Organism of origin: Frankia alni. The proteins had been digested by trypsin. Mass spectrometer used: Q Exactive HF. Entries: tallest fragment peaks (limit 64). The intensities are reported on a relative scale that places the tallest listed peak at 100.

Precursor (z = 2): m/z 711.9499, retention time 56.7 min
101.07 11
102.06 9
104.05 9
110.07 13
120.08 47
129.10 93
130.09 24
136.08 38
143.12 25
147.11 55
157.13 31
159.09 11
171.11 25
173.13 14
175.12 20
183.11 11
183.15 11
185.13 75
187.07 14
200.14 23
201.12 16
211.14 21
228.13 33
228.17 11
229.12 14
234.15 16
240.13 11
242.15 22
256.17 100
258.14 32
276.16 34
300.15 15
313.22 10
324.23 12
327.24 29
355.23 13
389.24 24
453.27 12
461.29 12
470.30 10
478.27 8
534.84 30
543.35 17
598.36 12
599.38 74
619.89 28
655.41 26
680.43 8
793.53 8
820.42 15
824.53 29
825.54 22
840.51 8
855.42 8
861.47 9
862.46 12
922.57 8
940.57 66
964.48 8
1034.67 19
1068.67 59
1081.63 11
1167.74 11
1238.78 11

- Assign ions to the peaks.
  147.11 (y(1) +K); 276.16 (y(2) +E); 389.24 (y(3) +L); 599.38 (y(5) +PL); 825.54 (y(7) +LL); 940.57 (y(8) +D); 1068.67 (y(9) +K); 534.84 (y(9)^2); 1167.74 (y(10) +V); 1238.78 (y(11) +A); 619.89 (y(11)^2); 655.41 (y(12)^2 +A); 185.13 (b(2) +IA); 256.17 (b(3) +A); 355.23 (b(4) +V); 598.36 (b(6) +KD); 824.53 (b(8) +LL); 461.29 (b(9)^2 +P); 1034.67 (b(10) +L); 129.10 (y(1)-H2O); 130.09 (y(1)-NH3); 258.14 (y(2)-H2O); 922.57 (y(8)-H2O); 157.13 (a(2)); 228.17 (a(3)); 327.24 (a(4)); 143.12 (int(AV-CO)); 171.11 (int(AV)); 183.15 (int(LP-CO)); 211.14 (int(LP)); 242.15 (int(AAV)); 324.23 (int(LLP)); 453.27 (int(PLLE)); 470.30 (int(KDLL)); 102.06 (immonium E)

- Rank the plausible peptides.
  #1 IAAVKDLLPLLEK - 99%

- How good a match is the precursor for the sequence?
  Calc. m/z 711.9502, error -0.4 ppm.